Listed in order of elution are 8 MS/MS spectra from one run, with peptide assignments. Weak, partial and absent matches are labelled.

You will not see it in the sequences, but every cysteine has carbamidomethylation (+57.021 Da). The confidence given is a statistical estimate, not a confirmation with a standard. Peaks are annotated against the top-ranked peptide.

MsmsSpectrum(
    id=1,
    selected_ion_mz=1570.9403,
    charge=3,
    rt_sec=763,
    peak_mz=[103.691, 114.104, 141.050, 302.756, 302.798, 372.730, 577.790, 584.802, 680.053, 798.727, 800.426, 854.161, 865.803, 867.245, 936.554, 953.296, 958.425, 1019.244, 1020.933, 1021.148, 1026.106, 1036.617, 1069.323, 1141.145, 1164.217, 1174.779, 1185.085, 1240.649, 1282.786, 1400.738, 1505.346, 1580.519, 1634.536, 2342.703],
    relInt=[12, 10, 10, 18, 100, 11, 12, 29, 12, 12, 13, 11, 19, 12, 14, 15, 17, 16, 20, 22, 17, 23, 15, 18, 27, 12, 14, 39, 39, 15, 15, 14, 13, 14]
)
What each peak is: nothing assigned
Candidate: unidentified
Precursor neutral mass: 4709.799 Da

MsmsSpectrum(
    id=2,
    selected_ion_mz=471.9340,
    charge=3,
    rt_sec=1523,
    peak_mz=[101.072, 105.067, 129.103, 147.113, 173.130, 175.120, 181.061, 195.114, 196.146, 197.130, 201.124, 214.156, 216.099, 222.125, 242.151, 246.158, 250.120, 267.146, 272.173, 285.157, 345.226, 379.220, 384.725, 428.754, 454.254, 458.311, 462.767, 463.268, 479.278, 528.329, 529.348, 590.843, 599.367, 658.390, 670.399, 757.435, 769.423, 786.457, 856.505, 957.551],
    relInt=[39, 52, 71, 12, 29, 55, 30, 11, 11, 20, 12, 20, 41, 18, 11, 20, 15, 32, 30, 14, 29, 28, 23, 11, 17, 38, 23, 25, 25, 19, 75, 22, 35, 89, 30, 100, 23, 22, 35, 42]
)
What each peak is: nothing assigned
Candidate: no peptide assigned
Precursor neutral mass: 1412.780 Da

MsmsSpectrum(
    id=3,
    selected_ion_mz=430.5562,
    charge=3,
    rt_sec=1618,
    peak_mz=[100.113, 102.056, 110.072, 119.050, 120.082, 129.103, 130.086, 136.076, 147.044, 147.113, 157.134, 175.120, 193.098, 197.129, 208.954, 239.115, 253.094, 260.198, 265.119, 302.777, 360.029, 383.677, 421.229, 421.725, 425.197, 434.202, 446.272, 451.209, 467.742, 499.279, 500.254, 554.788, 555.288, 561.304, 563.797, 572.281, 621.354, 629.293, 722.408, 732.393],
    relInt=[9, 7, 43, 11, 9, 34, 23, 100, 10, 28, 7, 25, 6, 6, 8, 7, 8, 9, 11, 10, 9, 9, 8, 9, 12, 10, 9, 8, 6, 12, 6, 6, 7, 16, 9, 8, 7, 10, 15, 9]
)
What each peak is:
m/z 147.113: y1 +K
m/z 260.198: y2 +L
m/z 499.279: y8++
m/z 563.797: y9++ +E
m/z 572.281: b9++
m/z 129.103: y1-H2O
m/z 130.086: y1-NH3
m/z 554.788: y9-H2O++
m/z 555.288: y9-NH3++
m/z 265.119: a2
m/z 239.115: internal-HT
m/z 253.094: internal-DH
m/z 102.056: imm. E
m/z 110.072: imm. H
m/z 136.076: imm. Y
Candidate: YEIRDDHTLK
Estimated probability: 75%
Runners-up: none close
Precursor neutral mass: 1288.647 Da

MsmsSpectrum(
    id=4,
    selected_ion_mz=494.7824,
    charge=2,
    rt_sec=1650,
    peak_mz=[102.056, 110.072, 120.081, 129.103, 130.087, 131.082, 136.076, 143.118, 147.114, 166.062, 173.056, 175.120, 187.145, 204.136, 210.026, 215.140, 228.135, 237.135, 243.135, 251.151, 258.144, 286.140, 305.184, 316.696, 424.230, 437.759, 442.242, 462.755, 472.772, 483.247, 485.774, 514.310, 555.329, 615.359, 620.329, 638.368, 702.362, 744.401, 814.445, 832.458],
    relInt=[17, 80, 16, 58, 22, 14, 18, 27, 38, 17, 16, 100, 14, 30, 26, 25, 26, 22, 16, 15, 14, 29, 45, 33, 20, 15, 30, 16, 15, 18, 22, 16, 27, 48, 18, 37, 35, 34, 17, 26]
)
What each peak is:
m/z 175.120: y1 +R
m/z 316.696: y5++
m/z 437.759: y7++ +LE
m/z 228.135: b3 +GGL
m/z 814.445: b8
m/z 514.310: y4-NH3
m/z 615.359: y5-NH3
m/z 744.401: y6-NH3
m/z 485.774: precursor-H2O++
m/z 102.056: imm. E
Candidate: GGLETSLRR
Estimated probability: 75%
Runners-up: none close
Precursor neutral mass: 987.550 Da

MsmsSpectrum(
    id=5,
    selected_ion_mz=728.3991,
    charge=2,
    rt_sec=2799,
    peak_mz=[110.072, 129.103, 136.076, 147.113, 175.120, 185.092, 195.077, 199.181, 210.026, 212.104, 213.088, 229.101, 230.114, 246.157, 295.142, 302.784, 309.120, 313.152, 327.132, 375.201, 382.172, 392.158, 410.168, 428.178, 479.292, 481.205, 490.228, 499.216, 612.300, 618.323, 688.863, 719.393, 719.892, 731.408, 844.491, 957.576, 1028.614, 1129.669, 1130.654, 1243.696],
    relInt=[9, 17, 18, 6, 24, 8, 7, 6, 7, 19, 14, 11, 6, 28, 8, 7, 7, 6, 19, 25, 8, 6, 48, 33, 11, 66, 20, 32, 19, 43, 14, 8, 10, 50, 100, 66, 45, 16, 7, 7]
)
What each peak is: nothing assigned
Candidate: no peptide assigned
Precursor neutral mass: 1454.784 Da

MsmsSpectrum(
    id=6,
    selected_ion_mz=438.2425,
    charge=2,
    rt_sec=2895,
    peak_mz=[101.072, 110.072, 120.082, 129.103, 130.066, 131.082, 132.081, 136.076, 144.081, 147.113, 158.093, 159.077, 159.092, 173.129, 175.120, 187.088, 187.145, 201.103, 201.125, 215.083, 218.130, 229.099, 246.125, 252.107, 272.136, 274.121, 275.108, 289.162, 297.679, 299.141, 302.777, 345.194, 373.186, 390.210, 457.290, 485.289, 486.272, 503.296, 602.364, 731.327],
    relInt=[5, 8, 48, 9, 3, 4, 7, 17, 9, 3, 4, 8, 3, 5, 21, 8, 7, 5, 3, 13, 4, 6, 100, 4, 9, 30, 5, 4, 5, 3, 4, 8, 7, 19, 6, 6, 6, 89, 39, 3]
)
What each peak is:
m/z 175.120: y1 +R
m/z 390.210: y3 +QS
m/z 503.296: y4 +I
m/z 602.364: y5 +V
m/z 274.121: b2 +CI
m/z 373.186: b3 +V
m/z 486.272: b4 +I
m/z 158.093: y1-NH3
m/z 485.289: y4-H2O
m/z 246.125: a2
m/z 345.194: a3
m/z 101.072: imm. Q
Candidate: CIVIQSR
Estimated probability: 45%
Runners-up: none close
Precursor neutral mass: 874.470 Da

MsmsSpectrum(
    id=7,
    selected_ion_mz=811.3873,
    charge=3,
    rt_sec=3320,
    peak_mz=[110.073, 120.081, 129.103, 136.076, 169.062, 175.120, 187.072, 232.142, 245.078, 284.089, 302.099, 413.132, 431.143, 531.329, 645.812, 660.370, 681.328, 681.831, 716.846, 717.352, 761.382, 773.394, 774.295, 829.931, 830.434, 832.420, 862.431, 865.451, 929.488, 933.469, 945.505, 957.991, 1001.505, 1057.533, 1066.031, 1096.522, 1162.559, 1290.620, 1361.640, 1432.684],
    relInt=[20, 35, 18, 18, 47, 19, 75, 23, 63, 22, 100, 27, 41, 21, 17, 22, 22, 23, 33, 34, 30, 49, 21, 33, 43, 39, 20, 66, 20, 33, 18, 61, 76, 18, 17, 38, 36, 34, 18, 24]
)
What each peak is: nothing assigned
Candidate: unassigned
Precursor neutral mass: 2431.140 Da

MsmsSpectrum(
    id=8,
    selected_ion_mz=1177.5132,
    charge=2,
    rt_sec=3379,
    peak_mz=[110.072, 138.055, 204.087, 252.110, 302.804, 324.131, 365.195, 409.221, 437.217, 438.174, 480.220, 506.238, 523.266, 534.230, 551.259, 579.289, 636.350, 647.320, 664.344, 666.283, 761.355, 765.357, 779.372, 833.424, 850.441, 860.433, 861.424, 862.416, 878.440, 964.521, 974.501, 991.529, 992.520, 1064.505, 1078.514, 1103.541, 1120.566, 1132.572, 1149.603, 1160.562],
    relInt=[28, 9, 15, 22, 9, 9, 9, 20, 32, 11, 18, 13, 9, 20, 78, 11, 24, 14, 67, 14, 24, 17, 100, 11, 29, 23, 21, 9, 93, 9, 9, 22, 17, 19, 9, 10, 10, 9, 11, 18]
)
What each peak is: nothing assigned
Candidate: not identified
Precursor neutral mass: 2353.012 Da

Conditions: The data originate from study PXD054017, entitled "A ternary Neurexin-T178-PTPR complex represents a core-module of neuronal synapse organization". The study covers Mus musculus and Rattus norvegicus. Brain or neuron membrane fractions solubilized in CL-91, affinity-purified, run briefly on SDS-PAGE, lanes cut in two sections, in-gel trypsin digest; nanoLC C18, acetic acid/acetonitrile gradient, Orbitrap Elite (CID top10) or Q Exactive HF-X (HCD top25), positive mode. Peptides were generated by digestion with trypsin. Fragment ions were generated by HCD.